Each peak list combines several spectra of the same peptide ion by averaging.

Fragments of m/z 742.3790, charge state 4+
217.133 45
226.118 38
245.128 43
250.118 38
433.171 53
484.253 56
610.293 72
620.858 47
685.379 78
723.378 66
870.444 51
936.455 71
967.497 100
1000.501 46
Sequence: NYPDRVLPDRQAVTMDKPFLNAYSR (confidence 0.60)
Matched peaks: 610.293 y5, 723.378 y6, 870.444 y7, 967.497 y8, 484.253 y8(2+), 936.455 b16(2+), 1000.501 b17(2+), 250.118 a2, 217.133 int. PF-CO, 245.128 int. PF

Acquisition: The analysed material came from Escherichia coli. Note that fragmentation was by HCD.